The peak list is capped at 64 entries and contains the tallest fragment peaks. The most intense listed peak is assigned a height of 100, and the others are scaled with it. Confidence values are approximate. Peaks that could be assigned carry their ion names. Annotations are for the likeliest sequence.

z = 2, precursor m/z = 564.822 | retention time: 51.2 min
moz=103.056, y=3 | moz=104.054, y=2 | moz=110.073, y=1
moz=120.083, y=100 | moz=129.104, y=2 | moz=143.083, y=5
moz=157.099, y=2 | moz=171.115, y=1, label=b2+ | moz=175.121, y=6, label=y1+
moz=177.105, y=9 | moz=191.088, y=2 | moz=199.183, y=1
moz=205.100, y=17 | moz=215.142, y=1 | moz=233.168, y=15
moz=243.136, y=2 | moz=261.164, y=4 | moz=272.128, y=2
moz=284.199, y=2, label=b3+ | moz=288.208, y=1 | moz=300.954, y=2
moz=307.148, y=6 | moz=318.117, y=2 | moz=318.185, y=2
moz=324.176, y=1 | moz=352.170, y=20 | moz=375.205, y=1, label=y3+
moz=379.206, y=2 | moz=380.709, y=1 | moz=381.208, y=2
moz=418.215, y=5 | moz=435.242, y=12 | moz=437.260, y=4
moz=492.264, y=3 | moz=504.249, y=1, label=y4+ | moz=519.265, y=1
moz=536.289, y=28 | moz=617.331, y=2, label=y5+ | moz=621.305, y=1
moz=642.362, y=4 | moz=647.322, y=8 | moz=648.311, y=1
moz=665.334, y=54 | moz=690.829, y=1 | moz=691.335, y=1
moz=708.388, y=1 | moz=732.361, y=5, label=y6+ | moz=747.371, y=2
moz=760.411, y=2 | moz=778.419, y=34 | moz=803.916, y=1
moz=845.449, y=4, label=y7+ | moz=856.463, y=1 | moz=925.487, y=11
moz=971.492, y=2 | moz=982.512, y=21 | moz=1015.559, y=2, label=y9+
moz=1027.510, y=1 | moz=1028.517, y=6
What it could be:
1. LGIIDIEAER, probability 90%
Elemental formula: C49H85N13O17
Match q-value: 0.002
From protein: Pyridoxal 5'-phosphate synthase subunit PdxT (pdxT, A0AAW9K801)
Protein's organism: Carnobacterium maltaromaticum
Observed mass: 1127.629 Da
Stretches of unproven order: A8-E9
Likely co-fragmented peptide: FGFIETPYR [z=2] - b2+ 205.10, b3+ 352.17, y3+ 435.24, y4+ 536.29, y5+ 665.33, y6+ 778.42, y7+ 925.49, y8+ 982.51

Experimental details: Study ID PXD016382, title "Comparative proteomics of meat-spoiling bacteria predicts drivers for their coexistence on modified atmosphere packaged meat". Recorded for this sample: material: bacterial cells; medium: meat simulation medium; time: exponential growth phase. Proteolytic enzyme: trypsin. Spectra from Q Exactive HF-X, fragmentation method HCD.